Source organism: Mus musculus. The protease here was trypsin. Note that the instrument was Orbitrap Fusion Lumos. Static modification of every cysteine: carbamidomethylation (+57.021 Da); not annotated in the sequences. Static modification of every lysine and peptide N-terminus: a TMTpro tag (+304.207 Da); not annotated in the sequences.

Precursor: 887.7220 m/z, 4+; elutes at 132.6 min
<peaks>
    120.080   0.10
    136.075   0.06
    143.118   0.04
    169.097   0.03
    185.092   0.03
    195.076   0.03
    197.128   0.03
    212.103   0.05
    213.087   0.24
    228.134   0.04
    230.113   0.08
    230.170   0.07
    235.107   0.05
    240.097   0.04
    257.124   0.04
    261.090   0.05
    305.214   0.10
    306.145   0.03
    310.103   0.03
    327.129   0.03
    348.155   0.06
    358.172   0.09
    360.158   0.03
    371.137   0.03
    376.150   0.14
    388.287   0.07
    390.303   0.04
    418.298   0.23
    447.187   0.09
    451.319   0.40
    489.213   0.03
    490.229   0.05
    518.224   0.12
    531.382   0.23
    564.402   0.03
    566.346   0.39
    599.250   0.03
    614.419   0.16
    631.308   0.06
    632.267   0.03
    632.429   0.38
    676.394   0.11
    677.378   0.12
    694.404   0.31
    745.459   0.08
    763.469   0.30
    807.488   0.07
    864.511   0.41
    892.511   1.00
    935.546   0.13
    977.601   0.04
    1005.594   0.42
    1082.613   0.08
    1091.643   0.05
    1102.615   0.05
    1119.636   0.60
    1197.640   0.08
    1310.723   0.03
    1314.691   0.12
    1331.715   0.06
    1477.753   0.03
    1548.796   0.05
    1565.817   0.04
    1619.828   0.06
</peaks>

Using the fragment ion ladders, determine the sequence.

For precursor m/z 887.7220 and charge 4+: neutral mass 3546.859 Da.

The y series goes from the C-terminus, and its starting value is water plus a proton (19.018):
y1 451.319: +432.301 = K(+304.21)
y2 566.346: +115.027 = D
y3 694.404: +128.058 = Q
y4 807.488: +113.084 = L/I
y5 864.511: +57.023 = G
y6 935.546: +71.035 = A
y7 1082.613: +147.067 = F
y8 1197.640: +115.027 = D
y9 1310.723: +113.083 = L/I
Last y ion to MH+: 2237.14 = a stretch of undetermined residues

b series read N-terminus first; origin at a proton (1.007):
b1 418.298: +417.291 = L/I with the terminal +304.21
b2 531.382: +113.084 = L/I
b3 632.429: +101.047 = T
b4 763.469: +131.040 = M
b5 892.511: +129.042 = E
b6 1005.594: +113.083 = L/I
b7 1119.636: +114.042 = N
b9 1331.715: +212.079 = perhaps D + P (order unknown)
b11 1565.817: +234.102 = perhaps A + Y, or F + S, or H + P (order unknown)

Between the cleavages of b 1565.817 and y 1310.723, by the precursor mass: 672.33 = a stretch of undetermined residues

The steps fix LLTMELN[gap 212.079][gap 234.102][gap 672.33]LDFAGLQDK, where a mass stands for residues that they leave open. Read L as L or I.

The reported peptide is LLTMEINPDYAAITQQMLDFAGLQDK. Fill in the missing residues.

212.079 = PD (calculated 212.080)
234.102 = YA (calculated 234.100)
672.33 = AITQQM (calculated 672.326)
Total: 3546.860 Da calculated, 3546.859 Da from the precursor.

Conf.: near certain, 99%
Fragment assignments:
120.080	imm F
136.075	imm Y
185.092	int PD-CO
212.103	int NP
213.087	int PD
228.134	int IN
230.113	int TQ
235.107	int YA
257.124	int QQ
261.090	int ME
305.214	cleaved tag
306.145	int YAA
327.129	int NPD
358.172	int TQQ
360.158	int MLD
376.150	int PDY
390.303	a1
418.298	b1
447.187	int PDYA
451.319	y1
489.213	int TQQM
518.224	int PDYAA
531.382	b2
566.346	y2
614.419	b3-H2O
631.308	int PDYAAI
632.429	b3
676.394	y3-H2O
677.378	y3-NH3
694.404	y3
745.459	b4-H2O
763.469	b4
807.488	y4
864.511	y5
892.511	b5
935.546	y6
977.601	a6
1005.594	b6
1082.613	y7
1091.643	a7
1102.615	b7-NH3
1119.636	b7
1197.640	y8
1310.723	y9
1314.691	b9-NH3
1331.715	b9
1477.753	b10-NH3
1548.796	b11-NH3
1565.817	b11
1619.828	b12-NH3